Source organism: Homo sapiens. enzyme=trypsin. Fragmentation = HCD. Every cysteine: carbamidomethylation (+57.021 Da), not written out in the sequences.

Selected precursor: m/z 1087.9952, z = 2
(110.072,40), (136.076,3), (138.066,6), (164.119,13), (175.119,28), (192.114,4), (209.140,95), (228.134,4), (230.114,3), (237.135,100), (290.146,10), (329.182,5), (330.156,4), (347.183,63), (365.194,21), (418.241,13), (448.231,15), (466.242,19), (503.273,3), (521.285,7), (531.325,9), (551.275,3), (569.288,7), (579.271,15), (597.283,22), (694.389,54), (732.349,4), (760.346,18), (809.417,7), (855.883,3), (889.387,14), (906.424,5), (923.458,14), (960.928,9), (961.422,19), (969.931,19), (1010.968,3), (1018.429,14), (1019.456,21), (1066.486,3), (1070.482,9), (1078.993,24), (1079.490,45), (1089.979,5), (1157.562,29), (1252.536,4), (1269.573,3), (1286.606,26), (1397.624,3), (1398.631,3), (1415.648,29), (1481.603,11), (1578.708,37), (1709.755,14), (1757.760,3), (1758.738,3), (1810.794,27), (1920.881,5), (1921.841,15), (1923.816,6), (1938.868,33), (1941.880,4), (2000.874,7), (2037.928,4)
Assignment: HVQTMYEEAYNDYLKDR 0.99
Monoisotopic mass: 2173.9739 Da
Mass error: +0.9 ppm
Matched intensity: 90%
Bonds covered: 15 of 16
Taxon: Homo sapiens
Ions assigned: 175.119 = y1+ | 290.146 = y2+ | 418.241 = y3+ | 531.325 = y4+ | 694.389 = y5+ | 809.417 = y6+ | 923.458 = y7+ | 1157.562 = y9+ | 1286.606 = y10+ | 1415.648 = y11+ | 1578.708 = y12+ | 1709.755 = y13+ | 1810.794 = y14+ | 1938.868 = y15+ | 969.931 = y15++ | 2037.928 = y16+ | 237.135 = b2+ | 365.194 = b3+ | 466.242 = b4+ | 597.283 = b5+ | 760.346 = b6+ | 889.387 = b7+ | 1018.429 = b8+ | 1252.536 = b10+ | 1481.603 = b12+ | 1757.760 = b14+ | 2000.874 = b16+ | 1269.573 = y10-NH3+ | 1397.624 = y11-H2O+ | 1398.631 = y11-NH3+ | 1921.841 = y15-NH3+ | 960.928 = y15-H2O++ | 961.422 = y15-NH3++ | 347.183 = b3-H2O+ | 448.231 = b4-H2O+ | 579.271 = b5-H2O+ | 209.140 = a2+ | 569.288 = a5+ | 732.349 = a6+ | 1078.993 = parent-H2O++ | 1079.490 = parent-NH3++ | 228.134 = int VQ | 230.114 = int QT | 329.182 = int VQT | 110.072 = Imm-H | 136.076 = Imm-Y